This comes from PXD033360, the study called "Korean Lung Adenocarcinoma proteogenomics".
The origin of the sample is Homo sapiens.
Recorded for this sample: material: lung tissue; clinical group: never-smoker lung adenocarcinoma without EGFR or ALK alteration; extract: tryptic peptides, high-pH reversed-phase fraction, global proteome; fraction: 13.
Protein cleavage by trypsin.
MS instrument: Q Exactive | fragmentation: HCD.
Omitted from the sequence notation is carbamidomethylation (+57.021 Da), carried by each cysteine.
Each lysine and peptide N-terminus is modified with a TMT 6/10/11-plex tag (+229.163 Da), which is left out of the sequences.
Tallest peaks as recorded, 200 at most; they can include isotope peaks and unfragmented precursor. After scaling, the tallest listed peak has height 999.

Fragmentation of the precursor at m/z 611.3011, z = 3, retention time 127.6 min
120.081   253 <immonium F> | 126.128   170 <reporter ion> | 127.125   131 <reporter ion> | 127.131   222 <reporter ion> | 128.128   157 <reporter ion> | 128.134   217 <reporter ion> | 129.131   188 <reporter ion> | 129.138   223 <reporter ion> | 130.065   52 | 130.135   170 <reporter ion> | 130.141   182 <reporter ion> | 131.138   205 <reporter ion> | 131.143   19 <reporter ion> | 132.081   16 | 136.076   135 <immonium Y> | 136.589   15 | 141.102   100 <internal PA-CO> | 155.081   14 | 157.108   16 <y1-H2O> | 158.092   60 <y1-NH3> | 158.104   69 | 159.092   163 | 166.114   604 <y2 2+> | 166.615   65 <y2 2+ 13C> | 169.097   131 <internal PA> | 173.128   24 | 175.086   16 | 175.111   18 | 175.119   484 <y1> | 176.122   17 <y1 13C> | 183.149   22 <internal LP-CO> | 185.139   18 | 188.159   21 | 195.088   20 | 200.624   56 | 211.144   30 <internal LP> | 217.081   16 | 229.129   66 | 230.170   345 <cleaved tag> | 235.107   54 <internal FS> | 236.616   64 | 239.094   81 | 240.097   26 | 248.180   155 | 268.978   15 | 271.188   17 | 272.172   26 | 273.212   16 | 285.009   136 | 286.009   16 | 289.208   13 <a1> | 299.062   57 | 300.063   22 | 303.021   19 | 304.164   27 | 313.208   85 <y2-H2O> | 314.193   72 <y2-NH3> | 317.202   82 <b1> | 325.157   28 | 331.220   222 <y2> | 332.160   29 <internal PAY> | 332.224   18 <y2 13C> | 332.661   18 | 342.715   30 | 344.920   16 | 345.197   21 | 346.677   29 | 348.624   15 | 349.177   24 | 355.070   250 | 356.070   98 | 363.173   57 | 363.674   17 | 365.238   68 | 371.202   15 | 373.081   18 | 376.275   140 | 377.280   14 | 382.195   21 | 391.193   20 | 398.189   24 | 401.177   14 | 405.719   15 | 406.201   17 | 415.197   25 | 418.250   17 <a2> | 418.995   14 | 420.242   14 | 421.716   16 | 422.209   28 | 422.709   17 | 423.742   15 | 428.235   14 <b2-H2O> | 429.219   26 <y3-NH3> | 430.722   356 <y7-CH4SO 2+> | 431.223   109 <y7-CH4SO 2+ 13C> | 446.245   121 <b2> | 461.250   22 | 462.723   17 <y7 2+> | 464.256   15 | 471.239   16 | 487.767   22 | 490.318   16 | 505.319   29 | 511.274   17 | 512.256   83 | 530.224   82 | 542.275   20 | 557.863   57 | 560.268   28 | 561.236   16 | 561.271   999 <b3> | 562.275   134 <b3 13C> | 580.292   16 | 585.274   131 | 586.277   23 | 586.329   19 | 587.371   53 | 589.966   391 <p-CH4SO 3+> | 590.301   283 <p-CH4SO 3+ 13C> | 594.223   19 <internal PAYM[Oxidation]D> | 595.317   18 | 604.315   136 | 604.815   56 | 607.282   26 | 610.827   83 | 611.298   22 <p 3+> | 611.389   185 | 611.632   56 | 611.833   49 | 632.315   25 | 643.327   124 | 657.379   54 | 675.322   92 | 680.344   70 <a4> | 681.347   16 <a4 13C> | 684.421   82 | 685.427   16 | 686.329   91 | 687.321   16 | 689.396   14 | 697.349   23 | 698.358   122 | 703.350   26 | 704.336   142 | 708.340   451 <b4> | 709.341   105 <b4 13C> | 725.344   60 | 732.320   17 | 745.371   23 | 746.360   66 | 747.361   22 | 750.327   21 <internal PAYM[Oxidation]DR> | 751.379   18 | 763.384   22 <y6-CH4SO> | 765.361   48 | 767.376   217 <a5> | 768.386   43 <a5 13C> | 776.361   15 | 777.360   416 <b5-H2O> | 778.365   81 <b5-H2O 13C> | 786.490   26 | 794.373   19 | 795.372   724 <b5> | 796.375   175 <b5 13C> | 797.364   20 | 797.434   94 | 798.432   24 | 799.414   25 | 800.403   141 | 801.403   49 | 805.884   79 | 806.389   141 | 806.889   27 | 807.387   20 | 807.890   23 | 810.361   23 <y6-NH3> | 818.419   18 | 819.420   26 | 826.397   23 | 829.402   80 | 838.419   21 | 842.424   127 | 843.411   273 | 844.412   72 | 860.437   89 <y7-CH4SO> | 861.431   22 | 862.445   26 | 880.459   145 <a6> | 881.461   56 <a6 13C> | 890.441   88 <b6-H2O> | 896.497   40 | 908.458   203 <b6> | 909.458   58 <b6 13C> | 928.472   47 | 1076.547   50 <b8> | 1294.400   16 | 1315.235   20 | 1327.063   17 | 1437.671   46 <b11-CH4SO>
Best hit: SEDFSLPAYM[Oxidation]DRR
Probability correct: 0.99
Also possible: none in contention
Elemental formula: C76[13C]4H123N20[15N]O26S
Error: +2.3 ppm
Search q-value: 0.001
Protein match: Cytochrome c oxidase subunit 4 isoform 1, mitochondrial (COX4I1, P13073)
Residues: 30-42
Protein's organism: Homo sapiens
Measured neutral mass: 1830.881 Da
Order taken from the database: P7-A8, Y9-D11